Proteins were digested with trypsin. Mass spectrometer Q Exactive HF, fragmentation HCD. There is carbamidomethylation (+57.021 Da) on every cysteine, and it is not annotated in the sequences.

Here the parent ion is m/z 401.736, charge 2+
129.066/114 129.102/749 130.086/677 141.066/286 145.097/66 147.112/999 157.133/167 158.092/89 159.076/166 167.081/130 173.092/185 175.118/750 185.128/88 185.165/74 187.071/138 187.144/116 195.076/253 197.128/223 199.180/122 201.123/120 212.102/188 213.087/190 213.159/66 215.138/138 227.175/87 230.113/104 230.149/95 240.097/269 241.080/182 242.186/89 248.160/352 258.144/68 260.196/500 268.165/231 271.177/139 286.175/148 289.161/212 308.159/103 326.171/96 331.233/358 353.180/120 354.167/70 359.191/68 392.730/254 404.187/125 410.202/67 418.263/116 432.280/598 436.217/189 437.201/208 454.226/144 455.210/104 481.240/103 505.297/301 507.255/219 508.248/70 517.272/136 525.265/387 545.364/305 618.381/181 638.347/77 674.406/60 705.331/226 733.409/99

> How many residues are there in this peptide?
The peptide has 7 residues.

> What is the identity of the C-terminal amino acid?
Lysine [K].

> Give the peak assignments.
147.11,y_1
129.10,y_1-H2O
130.09,y_1-NH3
432.28,y_4
260.20,y_2
525.27,b_5-H2O
331.23,y_3
545.36,y_5
240.10,b_2-H2O
392.73,parent-H2O²⁺
268.17,internal LTA-H2O
241.08,b_2-NH3
286.18,internal LTA
454.23,b_4-H2O
353.18,b_3-H2O
230.11,a_2
455.21,b_4-NH3
242.19,y_2-H2O
638.35,b_6-H2O
354.17,b_3-NH3
674.41,y_6

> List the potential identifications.
QELTALK
Probability: 0.99

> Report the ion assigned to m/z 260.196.
That's y_2 at m/z 260.196, in other words the last 2 residues (LK), charge 1+.